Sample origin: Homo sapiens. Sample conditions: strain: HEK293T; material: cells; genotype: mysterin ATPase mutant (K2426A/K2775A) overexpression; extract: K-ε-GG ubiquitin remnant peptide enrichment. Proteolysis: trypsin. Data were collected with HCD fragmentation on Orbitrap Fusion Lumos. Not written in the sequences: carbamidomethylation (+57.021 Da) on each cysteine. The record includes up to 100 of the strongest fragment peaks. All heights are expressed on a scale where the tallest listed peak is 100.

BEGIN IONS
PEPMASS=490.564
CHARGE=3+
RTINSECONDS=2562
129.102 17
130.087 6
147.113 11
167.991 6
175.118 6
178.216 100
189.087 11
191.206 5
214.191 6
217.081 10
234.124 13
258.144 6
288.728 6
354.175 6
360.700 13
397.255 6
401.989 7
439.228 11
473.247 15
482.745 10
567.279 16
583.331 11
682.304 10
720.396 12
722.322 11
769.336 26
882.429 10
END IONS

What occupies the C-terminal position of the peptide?
Lysine, written K.

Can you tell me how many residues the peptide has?
It contains 12 residues.

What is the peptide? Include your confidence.
SEEK(gg)ISDSEGFK - 99%

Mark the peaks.
y7 at 769.336, y1-H2O at 129.102, y5 at 567.279, y1 at 147.113, a2 at 189.087, y6 at 682.304, b2 at 217.081, y8 at 882.429, y1-NH3 at 130.087

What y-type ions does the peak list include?
y1, y5, y6, y7 and y8.

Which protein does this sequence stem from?
Splicing factor, proline- and glutamine-rich (SFPQ, P23246), residues 268 to 279.

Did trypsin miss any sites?
None.

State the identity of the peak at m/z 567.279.
The peak at m/z 567.279 is y5: the last 5 residues (SEGFK), charge 1+.